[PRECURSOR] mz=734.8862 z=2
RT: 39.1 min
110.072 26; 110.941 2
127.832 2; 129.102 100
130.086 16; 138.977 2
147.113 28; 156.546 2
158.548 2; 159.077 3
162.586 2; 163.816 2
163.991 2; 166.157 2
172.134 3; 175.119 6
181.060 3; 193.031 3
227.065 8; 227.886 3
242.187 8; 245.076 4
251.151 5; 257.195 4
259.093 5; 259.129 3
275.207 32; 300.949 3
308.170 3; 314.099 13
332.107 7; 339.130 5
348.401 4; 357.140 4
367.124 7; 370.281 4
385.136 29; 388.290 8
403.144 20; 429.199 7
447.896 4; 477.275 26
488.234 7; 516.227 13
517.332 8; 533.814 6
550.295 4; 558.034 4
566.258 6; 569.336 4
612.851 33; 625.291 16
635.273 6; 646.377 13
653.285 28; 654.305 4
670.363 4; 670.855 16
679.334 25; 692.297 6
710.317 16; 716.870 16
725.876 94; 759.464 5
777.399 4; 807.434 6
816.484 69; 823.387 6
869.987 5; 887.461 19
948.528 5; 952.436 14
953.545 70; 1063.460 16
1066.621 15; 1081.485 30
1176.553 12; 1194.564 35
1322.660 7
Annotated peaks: y1 (147.113); y2 (275.207); y3 (388.290); y4 (517.332); y5 (646.377); y6 (759.464); y7 (816.484); y8 (953.545); y8++ (477.275); y9 (1066.621); y9++ (533.814); y10++ (569.336); y11++ (612.851); y12++ (670.363); b2 (245.076); b3 (332.107); b4 (403.144); b5 (516.227); b6 (653.285); b7 (710.317); b8 (823.387); b9 (952.436); b10 (1081.485); b11 (1194.564); b12 (1322.660); y1-H2O (129.102); y1-NH3 (130.086); y2-H2O (257.195); y3-H2O (370.281); b2-H2O (227.065); b3-H2O (314.099); b4-H2O (385.136); b6-H2O (635.273); b7-H2O (692.297); b10-H2O (1063.460); b11-H2O (1176.553); a5 (488.234); a6 (625.291); prec-H2O++ (725.876); internal SA (159.077); internal LK (242.187); internal LH (251.151); internal EE (259.093); internal LHG (308.170); internal GIEE (429.199); imm H (110.072)
Top hit: EDSALHGIEELKK
Reliability: almost certain, 99%
Elemental formula: C63H105N17O23; Calculated monoisotopic mass: 1467.7569 Da; Precursor mass error: +0.6 ppm; Protein: Glucokinase regulatory protein (GCKR, Q14397); Precursor neutral mass: 1467.758 Da

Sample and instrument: The material is from Homo sapiens. The data were collected using HCD fragmentation.